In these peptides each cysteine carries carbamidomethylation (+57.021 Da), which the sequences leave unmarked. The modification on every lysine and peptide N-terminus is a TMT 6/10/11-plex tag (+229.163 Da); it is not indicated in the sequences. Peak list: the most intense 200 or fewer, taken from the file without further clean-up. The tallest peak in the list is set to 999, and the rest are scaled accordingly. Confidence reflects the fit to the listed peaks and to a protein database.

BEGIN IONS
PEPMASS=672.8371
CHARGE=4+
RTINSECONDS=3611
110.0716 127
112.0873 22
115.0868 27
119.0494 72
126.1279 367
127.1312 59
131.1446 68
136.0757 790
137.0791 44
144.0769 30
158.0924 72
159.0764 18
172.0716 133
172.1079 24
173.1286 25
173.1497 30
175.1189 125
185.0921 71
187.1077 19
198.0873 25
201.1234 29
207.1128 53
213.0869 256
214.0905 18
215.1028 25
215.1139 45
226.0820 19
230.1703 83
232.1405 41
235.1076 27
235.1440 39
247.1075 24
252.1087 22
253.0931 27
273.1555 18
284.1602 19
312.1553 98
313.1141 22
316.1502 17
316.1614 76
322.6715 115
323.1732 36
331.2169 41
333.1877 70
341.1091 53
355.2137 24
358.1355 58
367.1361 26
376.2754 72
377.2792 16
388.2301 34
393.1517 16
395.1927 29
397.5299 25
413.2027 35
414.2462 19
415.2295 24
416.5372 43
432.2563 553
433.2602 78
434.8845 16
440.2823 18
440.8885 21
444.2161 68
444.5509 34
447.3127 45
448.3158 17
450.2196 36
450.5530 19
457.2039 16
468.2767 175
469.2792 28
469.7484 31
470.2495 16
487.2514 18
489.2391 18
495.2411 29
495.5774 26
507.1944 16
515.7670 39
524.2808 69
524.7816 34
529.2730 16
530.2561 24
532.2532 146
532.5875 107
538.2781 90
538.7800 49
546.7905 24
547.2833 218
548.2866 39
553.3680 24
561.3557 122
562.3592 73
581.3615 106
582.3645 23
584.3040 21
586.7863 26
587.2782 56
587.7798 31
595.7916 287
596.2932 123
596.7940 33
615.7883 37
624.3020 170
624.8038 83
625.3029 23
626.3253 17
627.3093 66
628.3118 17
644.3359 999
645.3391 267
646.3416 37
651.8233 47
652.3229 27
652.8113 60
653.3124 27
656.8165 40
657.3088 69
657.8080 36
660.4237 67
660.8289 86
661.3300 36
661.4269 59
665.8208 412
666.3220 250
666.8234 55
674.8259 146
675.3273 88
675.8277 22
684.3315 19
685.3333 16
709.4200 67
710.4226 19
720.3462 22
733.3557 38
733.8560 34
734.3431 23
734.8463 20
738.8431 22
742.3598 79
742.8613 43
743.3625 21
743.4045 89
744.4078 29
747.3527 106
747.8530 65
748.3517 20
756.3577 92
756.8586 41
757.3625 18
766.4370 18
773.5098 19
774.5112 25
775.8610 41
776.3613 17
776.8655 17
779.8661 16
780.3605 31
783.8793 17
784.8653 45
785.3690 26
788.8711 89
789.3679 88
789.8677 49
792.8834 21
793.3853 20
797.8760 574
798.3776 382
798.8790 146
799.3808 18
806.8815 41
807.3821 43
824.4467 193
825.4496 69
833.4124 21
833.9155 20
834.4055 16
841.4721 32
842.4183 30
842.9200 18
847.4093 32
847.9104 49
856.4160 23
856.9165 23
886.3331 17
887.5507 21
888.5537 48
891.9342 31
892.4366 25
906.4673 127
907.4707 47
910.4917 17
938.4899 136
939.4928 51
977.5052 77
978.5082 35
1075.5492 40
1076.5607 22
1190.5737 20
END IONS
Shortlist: {"THIQDNHDGTYTVAYVPDVTGR": "99%"}
Modified residues: only the fixed ones | Backbone bonds with an ion: 21 of 21 | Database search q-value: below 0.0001 | Protein's organism: Homo sapiens | Stretches of unproven order: none
Annotated peaks: 110.0716 immonium H, 112.0873 immonium R-NH3, 126.1279 reporter ion, 127.1312 reporter ion, 131.1446 reporter ion, 136.0757 immonium Y, 137.0791 immonium Y 13C, 158.0924 y(1)-NH3, 159.0764 int. GT, 173.1286 int. TV-CO, 175.1189 y(1), 185.0921 int. PD-CO, 187.1077 int. DV-CO, 201.1234 int. TV, 207.1128 int. AY-CO, 213.0869 int. PD, 214.0905 int. PD 13C, 215.1028 int. DV, 215.1139 y(2)-NH3, 230.1703 intact tag, 232.1405 y(2), 235.1076 int. AY, 252.1087 int. NH, 253.0931 int. HD, 312.1553 int. VPD, 316.1502 int. DVT, 316.1614 y(3)-NH3, 322.6715 y(6)^2+, 323.1732 y(6)^2+ 13C, 331.2169 b(1), 333.1877 y(3), 355.2137 b(4)^2+, 358.1355 int. QDN, 367.1361 int. DNH, 397.5299 b(8)^3+, 413.2027 int. PDVT, 414.2462 y(4)-H2O, 415.2295 y(4)-NH3, 416.5372 b(9)^3+, 432.2563 y(4), 433.2602 y(4) 13C, 440.2823 a(2), 450.2196 b(10)^3+, 450.5530 b(10)^3+ 13C, 468.2767 b(2), 469.2792 b(2) 13C, 469.7484 b(6)^2+, 470.2495 b(6)^2+ 13C, 529.2730 y(5)-H2O, 530.2561 y(5)-NH3, 538.2781 b(7)^2+, 538.7800 b(7)^2+ 13C, 547.2833 y(5), 548.2866 y(5) 13C, 553.3680 a(3), 581.3615 b(3), 582.3645 b(3) 13C, 586.7863 b(8)-H2O^2+, 587.2782 b(8)-NH3^2+, 587.7798 b(8)-NH3^2+ 13C, 595.7916 b(8)^2+, 596.2932 b(8)^2+ 13C, 596.7940 b(8)^2+ 13C2, 615.7883 b(9)-NH3^2+, 624.3020 b(9)^2+, 624.8038 b(9)^2+ 13C, 625.3029 b(9)^2+ 13C2, 626.3253 y(6)-H2O, 627.3093 y(6)-NH3, 628.3118 y(6)-NH3 13C, 644.3359 y(6), 645.3391 y(6) 13C, 646.3416 y(6) 13C2, 665.8208 b(10)-H2O^2+, 666.3220 b(10)-H2O^2+ 13C, 666.8234 b(10)-H2O^2+ 13C2, 674.8259 b(10)^2+, 675.3273 b(10)^2+ 13C, 675.8277 b(10)^2+ 13C2, 709.4200 b(4), 710.4226 b(4) 13C, 743.4045 y(7), 744.4078 y(7) 13C, 747.3527 b(11)-H2O^2+, 747.8530 b(11)-H2O^2+ 13C, 748.3517 b(11)-H2O^2+ 13C2, 756.3577 b(11)^2+, 756.8586 b(11)^2+ 13C, 757.3625 b(11)^2+ 13C2, 797.8760 b(12)-H2O^2+, 798.3776 b(12)-H2O^2+ 13C, 798.8790 b(12)-H2O^2+ 13C2, 799.3808 b(12)-H2O^2+ 13C3, 806.8815 b(12)^2+, 807.3821 b(12)^2+ 13C, 824.4467 b(5), 825.4496 b(5) 13C, 847.4093 b(13)-H2O^2+, 847.9104 b(13)-NH3^2+, 856.4160 b(13)^2+, 856.9165 b(13)^2+ 13C, 891.9342 b(14)^2+, 892.4366 b(14)^2+ 13C, 906.4673 y(8), 907.4707 y(8) 13C, 910.4917 a(6), 938.4899 b(6), 939.4928 b(6) 13C, 977.5052 y(9), 978.5082 y(9) 13C, 1075.5492 b(7), 1076.5607 b(7) 13C, 1190.5737 b(8)

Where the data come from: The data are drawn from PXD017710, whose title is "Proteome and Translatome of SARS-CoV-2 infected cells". Species: Homo sapiens. Recorded for this sample: run type: fraction series; material: cells; fraction: 2. Protease for the digest: trypsin. Spectra were recorded on Q Exactive HF using HCD fragmentation.